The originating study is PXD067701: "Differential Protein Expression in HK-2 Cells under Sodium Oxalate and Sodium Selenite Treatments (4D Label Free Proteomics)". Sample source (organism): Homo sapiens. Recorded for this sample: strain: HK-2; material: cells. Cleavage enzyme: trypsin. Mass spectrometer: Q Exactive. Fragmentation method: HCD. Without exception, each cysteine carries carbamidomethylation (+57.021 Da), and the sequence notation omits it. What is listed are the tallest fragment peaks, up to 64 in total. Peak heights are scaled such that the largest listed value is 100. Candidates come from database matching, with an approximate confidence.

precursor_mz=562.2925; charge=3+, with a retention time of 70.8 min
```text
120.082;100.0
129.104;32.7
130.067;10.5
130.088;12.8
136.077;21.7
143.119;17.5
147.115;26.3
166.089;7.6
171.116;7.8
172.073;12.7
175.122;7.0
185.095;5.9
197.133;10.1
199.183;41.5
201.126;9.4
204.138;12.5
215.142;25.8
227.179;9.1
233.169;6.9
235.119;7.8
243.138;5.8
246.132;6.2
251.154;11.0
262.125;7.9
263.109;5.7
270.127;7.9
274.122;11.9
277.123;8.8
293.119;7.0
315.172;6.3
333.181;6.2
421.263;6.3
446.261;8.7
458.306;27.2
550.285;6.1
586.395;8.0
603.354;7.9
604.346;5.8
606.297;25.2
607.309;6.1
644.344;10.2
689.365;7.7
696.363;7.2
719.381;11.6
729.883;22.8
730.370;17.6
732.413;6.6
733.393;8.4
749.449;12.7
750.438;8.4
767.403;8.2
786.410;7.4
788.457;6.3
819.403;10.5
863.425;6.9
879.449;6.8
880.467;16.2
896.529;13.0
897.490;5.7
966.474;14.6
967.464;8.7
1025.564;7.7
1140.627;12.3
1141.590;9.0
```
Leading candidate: GILHPGEDFLCLEGK
ID confidence: 0.75
Close rivals: GIIHPGEDFLCLEGK (confidence 0.20)
The I/L forms fit the peaks equally well.
Precursor neutral mass: 1683.856 Da
Annotation for the first candidate: 120.08 [imm. F], 129.10 [y1-H2O], 130.09 [y1-NH3], 143.12 [a2], 147.12 [y1], 171.12 [b2], 204.14 [y2], 315.17 [y3-H2O], 333.18 [y3], 421.26 [b4], 446.26 [y4], 606.30 [y5], 719.38 [y6], 819.40 [b8], 966.47 [b9]